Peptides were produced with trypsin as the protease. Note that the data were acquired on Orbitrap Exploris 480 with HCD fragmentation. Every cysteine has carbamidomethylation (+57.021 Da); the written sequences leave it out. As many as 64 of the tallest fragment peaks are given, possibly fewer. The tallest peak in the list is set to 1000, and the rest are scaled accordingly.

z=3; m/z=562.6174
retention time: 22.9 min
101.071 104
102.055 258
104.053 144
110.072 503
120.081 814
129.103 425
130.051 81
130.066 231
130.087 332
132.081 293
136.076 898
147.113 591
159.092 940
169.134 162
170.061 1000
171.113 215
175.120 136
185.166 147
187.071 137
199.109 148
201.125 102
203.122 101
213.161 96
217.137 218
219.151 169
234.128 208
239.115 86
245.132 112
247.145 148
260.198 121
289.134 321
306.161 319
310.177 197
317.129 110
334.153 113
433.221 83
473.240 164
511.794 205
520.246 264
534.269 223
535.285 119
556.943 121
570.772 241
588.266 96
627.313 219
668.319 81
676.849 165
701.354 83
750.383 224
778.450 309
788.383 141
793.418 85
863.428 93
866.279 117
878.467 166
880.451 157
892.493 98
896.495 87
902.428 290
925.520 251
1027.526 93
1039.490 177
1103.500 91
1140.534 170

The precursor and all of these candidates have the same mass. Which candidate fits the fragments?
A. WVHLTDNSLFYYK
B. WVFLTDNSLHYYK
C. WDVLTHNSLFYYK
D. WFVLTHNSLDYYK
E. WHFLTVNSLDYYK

The answer is WFVLTHNSLDYYK, option D.

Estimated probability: 99%
Peak annotations: 159.092 is imm. W; 136.076 is imm. Y; 120.081 is imm. F; 147.113 is y1; 110.072 is imm. H; 129.103 is y1-H2O; 130.087 is y1-NH3; 306.161 is a2; 902.428 is y7; 520.246 is y8 2+; 570.772 is y9 2+; 750.383 is y12 2+; 627.313 is y10 2+; 310.177 is y2; 1039.490 is y8; 1140.534 is y9; 219.151 is int(FV-CO); 676.849 is y11 2+; 473.240 is y3; 880.451 is b7-H2O; 247.145 is int(FV); 185.166 is int(VL-CO); 788.383 is y6; 556.943 is parent-NH3 3+; 334.153 is b2; 201.125 is int(SL); 588.266 is y4; 213.161 is int(VL); 239.115 is int(TH); 433.221 is b3; 701.354 is y5